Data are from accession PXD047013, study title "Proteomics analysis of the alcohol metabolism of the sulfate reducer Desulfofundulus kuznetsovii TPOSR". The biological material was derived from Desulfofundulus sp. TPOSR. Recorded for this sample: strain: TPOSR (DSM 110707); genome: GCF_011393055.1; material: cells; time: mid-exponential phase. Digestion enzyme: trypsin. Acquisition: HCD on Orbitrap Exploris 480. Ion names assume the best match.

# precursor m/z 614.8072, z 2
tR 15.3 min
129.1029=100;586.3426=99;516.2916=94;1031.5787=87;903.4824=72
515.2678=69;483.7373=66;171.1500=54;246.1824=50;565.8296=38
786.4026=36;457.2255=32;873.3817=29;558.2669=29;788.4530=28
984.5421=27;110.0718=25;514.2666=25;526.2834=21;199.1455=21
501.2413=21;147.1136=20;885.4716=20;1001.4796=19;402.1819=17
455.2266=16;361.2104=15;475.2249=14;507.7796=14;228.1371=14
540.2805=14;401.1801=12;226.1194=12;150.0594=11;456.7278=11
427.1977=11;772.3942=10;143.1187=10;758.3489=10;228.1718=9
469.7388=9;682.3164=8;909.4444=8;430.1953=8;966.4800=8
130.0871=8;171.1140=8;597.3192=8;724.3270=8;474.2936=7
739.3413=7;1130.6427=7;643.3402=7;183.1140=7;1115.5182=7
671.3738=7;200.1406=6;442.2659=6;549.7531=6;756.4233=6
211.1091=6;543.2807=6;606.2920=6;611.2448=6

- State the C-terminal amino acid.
  M (methionine).

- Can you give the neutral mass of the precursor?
  Applying (m/z − 1.00728) × 2 yields 1227.600 Da.

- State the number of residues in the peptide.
  Number of residues: 11.

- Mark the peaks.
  {"150.06": "y1", "457.23": "y4", "758.35": "y7", "873.38": "y8", "1001.48": "y9", "501.24": "y9^2", "1115.52": "y10", "558.27": "y10^2", "228.14": "b2", "772.39": "b7", "909.44": "b8", "455.23": "b8^2", "966.48": "b9", "483.74": "b9^2", "540.28": "b10^2", "549.75": "y10-NH3^2", "211.11": "b2-NH3", "475.22": "b9-NH3^2", "200.14": "a2", "606.29": "precursor-NH3^2", "110.07": "imm(H)"}

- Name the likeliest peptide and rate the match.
  LNKDDSVHGIM
Posterior probability: 0.99
Other candidates: none found

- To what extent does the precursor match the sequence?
  Calc. m/z 614.8032, error +6.6 ppm.

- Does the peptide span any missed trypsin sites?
  1 altogether: after K3.

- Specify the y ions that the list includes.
  y1, y4, y7, y8, y9 and y10.

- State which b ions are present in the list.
  b2, b7, b8, b9 and b10.